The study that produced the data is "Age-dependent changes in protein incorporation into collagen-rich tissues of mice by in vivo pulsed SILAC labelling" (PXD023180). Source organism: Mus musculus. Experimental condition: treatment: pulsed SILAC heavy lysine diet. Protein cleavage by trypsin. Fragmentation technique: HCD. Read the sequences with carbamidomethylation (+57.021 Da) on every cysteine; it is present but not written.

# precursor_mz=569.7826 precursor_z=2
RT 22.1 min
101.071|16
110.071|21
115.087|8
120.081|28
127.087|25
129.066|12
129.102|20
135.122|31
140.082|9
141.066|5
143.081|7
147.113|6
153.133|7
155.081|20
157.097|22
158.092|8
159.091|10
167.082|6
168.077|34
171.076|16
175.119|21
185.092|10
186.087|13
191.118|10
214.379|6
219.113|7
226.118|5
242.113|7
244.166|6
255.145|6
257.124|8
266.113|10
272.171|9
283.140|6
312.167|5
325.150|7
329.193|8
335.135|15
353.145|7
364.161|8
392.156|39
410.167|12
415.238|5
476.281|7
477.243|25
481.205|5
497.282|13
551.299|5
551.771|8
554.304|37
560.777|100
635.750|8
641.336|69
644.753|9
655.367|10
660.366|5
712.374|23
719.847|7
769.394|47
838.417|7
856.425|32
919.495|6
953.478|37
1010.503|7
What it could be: {"QGPSGASGPAGPR": "99%"}
Modified residues: none
Formula: C46H75N17O17
Monoisotopic mass: 1137.5527 Da
Mass error: -1.8 ppm
Share of listed intensity explained: 66%
Bond coverage: 11 of 12
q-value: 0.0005
Neutral mass: 1137.551 Da
Specificity: one end was not made by the enzyme
Assigned peaks:
101.071 → a1
127.087 → int GP-CO
129.066 → int GA
155.081 → int GP
157.097 → int PS-CO
158.092 → a2
167.082 → int PS-H2O
168.077 → b2-H2O
175.119 → y1
185.092 → int PS
186.087 → b2
226.118 → int GPA
242.113 → int GPS
255.145 → a3
266.113 → b3-NH3
272.171 → y2
283.140 → b3
312.167 → y3-NH3
329.193 → y3
353.145 → b4-NH3
410.167 → b5-NH3
477.243 → y11^2
481.205 → b6-NH3
497.282 → y5
554.304 → y6
560.777 → p-H2O^2
641.336 → y7
712.374 → y8
769.394 → y9
838.417 → y10-H2O
856.425 → y10
953.478 → y11
1010.503 → y12